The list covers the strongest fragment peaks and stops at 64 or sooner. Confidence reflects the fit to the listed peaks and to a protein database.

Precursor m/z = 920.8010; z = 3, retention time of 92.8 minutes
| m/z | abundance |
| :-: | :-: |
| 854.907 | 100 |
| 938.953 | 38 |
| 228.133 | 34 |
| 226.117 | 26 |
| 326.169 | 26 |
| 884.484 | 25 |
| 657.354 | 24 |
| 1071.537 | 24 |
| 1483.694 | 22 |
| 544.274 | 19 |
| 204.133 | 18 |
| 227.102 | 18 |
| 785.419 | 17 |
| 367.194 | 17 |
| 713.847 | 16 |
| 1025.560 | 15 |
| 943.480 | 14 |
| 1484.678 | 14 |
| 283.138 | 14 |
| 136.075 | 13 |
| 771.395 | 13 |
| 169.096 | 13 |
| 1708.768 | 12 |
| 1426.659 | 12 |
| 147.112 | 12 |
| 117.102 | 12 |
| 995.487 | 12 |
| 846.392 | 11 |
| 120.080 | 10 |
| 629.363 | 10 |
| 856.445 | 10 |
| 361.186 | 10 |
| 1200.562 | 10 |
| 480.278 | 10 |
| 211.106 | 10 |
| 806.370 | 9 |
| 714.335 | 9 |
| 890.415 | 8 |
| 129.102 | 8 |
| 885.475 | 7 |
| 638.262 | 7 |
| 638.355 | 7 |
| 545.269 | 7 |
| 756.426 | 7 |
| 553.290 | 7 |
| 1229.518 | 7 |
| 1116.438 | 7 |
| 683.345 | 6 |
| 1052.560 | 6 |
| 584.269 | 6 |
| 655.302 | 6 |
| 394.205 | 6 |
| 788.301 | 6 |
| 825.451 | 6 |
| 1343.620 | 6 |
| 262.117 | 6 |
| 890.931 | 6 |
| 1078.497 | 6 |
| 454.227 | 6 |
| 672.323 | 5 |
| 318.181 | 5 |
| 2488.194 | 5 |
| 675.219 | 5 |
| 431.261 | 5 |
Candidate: VQPEVFALPAPQGPEEGASAFSALYGK
Chance of being right: 0.99
Molecular formula: C127H190N30O39
Theoretical neutral mass: 2759.3806 Da
Precursor error: +0.2 ppm
Intensity explained: 78%
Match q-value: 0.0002
Precursor neutral mass: 2759.381 Da
Annotated peaks:
147.112 y1
204.133 y2
367.194 y3
480.278 y4
638.355 y6
785.419 y7
856.445 y8
943.480 y9
1071.537 y11
1200.562 y12
1426.659 y14
713.847 y14^2
1483.694 y15
806.370 y16^2
854.907 y17^2
890.415 y18^2
938.953 y19^2
995.487 y20^2
228.133 b2
454.227 b4
553.290 b5
771.395 b7
884.484 b8
1052.560 b10
129.102 y1-H2O
846.392 y17-NH3^2
211.106 b2-NH3
683.345 b6-NH3
169.096 internal PA
226.117 internal QP
227.102 internal PE
283.138 internal PQG
318.181 internal VFA
326.169 internal PEV
394.205 internal PAPQ
431.261 internal VFAL
544.274 internal PEVFA
657.354 internal PEVFAL
120.080 Imm-F
136.075 Imm-Y

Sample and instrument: The sample was prepared from Marchantia polymorpha. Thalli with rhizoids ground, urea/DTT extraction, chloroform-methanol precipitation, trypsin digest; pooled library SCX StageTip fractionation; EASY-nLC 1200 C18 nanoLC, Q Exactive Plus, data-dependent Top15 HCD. Conditions of this sample: run type: fraction series; material: thallus with rhizoids; pooled conditions: Tak-1, Tak-2, Mpfer-1, Mpmri-1; extract: strong cation exchange fractionation; fraction: SCX fraction 6. Proteolysis was carried out with trypsin. Run on Q Exactive Plus, fragmented with HCD.